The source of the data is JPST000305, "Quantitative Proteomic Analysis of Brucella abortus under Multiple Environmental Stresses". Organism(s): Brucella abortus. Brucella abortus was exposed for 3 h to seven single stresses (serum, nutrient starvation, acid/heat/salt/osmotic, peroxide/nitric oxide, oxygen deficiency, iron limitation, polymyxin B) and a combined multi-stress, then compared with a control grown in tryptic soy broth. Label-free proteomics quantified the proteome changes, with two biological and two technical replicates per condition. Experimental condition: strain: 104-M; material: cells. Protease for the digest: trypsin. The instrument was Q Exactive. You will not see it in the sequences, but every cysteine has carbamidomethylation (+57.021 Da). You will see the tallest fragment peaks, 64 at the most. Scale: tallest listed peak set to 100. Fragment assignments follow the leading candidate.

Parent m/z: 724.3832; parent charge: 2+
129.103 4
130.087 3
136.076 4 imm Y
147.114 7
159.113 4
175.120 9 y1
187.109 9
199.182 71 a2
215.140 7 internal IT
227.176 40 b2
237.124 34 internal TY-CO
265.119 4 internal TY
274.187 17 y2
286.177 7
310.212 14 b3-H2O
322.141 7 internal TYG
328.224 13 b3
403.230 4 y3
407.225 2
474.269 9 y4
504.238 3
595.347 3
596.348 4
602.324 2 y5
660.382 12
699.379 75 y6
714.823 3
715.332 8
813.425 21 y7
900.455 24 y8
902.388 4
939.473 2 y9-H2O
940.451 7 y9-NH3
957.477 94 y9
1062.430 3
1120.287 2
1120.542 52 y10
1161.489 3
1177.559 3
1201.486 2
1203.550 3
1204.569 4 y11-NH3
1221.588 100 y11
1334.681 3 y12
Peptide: IITYGSNPQAEVR, 0.99
PTMs: none | Mass error: +3.6 ppm | Bonds covered: 12 of 12 | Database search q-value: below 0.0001 | Protein match: UDP-N-acetylmuramate--L-alanine ligase (murC, Q57C79) | Residues: 235-247 | Observed mass: 1446.752 Da | Stretches of unproven order: none